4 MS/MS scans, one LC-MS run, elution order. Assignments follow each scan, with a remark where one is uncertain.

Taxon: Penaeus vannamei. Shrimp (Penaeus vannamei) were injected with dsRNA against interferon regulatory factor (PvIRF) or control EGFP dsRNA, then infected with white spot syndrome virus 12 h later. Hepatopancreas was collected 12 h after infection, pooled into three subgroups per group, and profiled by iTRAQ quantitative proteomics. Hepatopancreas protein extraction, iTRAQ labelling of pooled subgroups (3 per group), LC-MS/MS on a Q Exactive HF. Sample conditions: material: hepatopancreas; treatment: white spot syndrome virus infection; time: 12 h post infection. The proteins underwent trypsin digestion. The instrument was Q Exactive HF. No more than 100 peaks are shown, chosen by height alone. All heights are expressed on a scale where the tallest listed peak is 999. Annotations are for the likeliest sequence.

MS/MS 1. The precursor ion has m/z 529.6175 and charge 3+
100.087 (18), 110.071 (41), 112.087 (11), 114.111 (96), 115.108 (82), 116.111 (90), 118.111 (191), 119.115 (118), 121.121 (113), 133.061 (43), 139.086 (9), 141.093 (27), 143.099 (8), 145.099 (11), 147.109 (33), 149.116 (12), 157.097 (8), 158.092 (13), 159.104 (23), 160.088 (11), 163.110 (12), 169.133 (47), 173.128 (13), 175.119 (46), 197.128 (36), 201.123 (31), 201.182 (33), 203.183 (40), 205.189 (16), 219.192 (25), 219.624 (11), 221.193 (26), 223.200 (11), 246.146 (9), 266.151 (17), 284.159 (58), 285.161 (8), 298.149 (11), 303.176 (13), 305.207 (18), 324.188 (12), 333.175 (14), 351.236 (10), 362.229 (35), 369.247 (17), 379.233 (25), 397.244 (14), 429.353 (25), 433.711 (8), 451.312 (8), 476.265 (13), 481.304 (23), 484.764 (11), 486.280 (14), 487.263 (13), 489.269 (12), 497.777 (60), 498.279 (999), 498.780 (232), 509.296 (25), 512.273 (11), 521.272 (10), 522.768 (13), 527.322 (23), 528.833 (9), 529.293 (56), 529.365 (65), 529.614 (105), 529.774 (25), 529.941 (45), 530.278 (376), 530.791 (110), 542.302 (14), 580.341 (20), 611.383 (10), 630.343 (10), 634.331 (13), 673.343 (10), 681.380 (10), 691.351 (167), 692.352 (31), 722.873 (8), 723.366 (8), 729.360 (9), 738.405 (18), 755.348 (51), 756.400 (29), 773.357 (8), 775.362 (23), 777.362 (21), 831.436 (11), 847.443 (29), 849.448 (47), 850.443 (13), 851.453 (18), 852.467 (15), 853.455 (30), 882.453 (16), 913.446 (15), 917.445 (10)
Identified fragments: y1 175.119; y6 542.302; y7 673.343; b3(2+) 324.188; y1-NH3 158.092; b3-NH3 630.343; precursor(3+) 529.614; immonium R-NH3 112.087; reporter ion 114.111; reporter ion 115.108; reporter ion 116.111; reporter ion 118.111; reporter ion 119.115; reporter ion 121.121
Interpretation: [iTRAQ8plex]-RGEP[Oxidation]GPMGGVGPR
Assignment confidence: speculative, 25%
Alternatives: none

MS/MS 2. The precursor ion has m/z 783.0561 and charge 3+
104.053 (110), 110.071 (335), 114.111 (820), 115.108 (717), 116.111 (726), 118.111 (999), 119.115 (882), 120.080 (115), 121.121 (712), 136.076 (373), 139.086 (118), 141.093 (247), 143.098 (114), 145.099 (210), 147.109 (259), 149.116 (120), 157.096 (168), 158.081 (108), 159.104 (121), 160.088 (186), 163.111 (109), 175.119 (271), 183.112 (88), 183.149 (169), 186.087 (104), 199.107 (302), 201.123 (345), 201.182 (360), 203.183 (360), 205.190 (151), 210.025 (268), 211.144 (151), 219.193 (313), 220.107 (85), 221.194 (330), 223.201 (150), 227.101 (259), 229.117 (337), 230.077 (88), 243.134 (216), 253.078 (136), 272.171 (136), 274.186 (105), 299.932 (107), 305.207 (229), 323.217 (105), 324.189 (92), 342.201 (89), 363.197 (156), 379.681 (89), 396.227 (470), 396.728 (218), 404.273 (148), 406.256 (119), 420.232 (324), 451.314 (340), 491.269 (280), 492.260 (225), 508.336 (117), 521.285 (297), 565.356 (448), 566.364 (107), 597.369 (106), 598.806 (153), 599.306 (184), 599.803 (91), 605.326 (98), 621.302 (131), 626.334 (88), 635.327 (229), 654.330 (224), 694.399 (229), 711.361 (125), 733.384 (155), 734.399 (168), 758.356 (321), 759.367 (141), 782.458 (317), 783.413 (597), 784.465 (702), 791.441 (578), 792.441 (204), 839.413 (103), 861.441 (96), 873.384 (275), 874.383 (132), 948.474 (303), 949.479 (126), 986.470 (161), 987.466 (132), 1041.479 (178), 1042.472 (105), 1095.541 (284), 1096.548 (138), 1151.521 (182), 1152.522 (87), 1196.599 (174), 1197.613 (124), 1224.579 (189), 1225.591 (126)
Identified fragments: y1 175.119; y2 272.171; y4 492.260; y5 621.302; y6 758.356; y6(2+) 379.681; y7 873.384; y8 986.470; y10 1196.599; y10(2+) 598.806; b1 406.256; b2 521.285; b3 635.327; b4 734.399; b8 1151.521; int. LID 342.201; immonium M 104.053; immonium H 110.071; immonium Y 136.076; reporter ion 114.111; reporter ion 115.108; reporter ion 116.111; reporter ion 118.111; reporter ion 119.115; reporter ion 121.121; y10(2+) isotope 599.306; y10(2+) 2nd isotope 599.803; y7 isotope 874.383; y8 isotope 987.466; b8 isotope 1152.522; y10 isotope 1197.613
Interpretation: [iTRAQ8plex]-TN[Deamidated]NVGMNDPLIDHEGYPR
Assignment confidence: good, 85%
Alternatives: none
Calculated mass: 2346.1217 Da
Precursor error: +10.5 ppm
Protein's organism: Penaeus vannamei
Order not fixed by the main ion series: G5-D8, P9-L10, G15-Y16

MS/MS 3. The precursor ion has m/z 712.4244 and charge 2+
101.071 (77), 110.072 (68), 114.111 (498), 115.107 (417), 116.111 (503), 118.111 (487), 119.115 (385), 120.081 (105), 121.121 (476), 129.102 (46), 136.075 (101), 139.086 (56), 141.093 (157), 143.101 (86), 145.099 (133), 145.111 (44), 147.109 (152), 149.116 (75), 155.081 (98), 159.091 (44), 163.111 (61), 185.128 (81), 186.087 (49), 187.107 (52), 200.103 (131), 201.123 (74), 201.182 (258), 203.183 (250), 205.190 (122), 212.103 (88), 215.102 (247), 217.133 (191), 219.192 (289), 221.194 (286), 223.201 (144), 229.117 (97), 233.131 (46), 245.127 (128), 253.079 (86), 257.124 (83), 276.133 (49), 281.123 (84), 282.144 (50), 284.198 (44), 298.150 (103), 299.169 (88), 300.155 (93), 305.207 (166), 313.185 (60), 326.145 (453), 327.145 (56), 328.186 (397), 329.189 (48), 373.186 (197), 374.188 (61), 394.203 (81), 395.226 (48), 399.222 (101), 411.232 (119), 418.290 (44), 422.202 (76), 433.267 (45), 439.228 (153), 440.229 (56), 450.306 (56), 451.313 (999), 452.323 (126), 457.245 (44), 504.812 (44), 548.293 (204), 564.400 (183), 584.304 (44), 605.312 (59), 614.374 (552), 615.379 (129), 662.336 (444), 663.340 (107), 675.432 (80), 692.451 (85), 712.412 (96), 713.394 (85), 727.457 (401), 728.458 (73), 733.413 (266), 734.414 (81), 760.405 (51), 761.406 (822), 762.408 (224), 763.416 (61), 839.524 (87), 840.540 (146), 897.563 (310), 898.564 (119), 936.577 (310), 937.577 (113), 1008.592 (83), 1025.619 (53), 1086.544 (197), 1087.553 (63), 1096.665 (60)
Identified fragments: y1 451.313; y2 614.374; y3 727.457; y4 840.540; y5 897.563; y6 1025.619; y7 1096.665; b2 215.102; b3 328.186; b4 399.222; b6 584.304; y6-NH3 1008.592; a2 187.107; int. AQG 257.124; int. QGL 299.169; int. DLA 300.155; int. LAQ 313.185; immonium Q 101.071; immonium Y 136.075; tag ion 305.207; reporter ion 114.111; reporter ion 115.107; reporter ion 116.111; reporter ion 118.111; reporter ion 119.115; reporter ion 121.121; b3 isotope 329.189; y2 isotope 615.379; y3 isotope 728.458; y5 isotope 898.564
Interpretation: VDLAQGLLYK[iTRAQ8plex]
Assignment confidence: firm, 99%
Alternatives: none
Calculated mass: 1422.8389 Da
Precursor error: -3.3 ppm
Protein's organism: Penaeus vannamei
Order not fixed by the main ion series: V1-D2

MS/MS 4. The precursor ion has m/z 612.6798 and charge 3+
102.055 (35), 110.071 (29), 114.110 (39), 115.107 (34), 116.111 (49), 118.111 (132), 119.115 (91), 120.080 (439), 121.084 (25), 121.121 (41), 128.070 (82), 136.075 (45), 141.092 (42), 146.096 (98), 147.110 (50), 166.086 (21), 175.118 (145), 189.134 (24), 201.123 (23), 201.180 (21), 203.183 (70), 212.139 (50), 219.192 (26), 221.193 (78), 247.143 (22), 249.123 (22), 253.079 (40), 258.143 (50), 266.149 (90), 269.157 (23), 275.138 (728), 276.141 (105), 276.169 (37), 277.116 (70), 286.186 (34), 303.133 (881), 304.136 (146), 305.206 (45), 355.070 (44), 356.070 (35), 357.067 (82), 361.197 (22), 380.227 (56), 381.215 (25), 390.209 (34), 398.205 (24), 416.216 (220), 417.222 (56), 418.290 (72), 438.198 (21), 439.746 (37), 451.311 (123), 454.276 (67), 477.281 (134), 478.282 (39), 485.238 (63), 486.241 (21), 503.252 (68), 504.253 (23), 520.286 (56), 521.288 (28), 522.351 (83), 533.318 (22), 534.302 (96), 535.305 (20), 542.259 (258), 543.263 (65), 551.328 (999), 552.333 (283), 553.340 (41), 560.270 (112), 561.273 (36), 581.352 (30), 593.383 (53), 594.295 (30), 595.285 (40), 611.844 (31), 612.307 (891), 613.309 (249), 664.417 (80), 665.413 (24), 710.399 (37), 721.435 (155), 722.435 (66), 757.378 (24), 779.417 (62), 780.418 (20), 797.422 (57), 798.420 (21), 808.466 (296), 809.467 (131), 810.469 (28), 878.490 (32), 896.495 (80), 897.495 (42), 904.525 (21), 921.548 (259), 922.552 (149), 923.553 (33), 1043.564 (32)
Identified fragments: y1 451.311; y2 522.351; y3 593.383; y4 664.417; b1 418.290; b2 581.352; b4 797.422; b5 896.495; b6 1043.564; b4-H2O 779.417; b5-H2O 878.490; immonium E 102.055; immonium Y 136.075; tag ion 305.206; reporter ion 114.110; reporter ion 115.107; reporter ion 116.111; reporter ion 118.111; reporter ion 119.115; reporter ion 121.121; b4-H2O isotope 780.418; b4 isotope 798.420; b5 isotope 897.495
Interpretation: [iTRAQ8plex]-LYDTVFEAAAK[iTRAQ8plex]
Assignment confidence: good, 90%
Alternatives: none
Calculated mass: 1835.0290 Da
Precursor error: -6.2 ppm
Protein's organism: Penaeus vannamei
Peptide ends: one end was not made by the enzyme
Order not fixed by the main ion series: D3-T4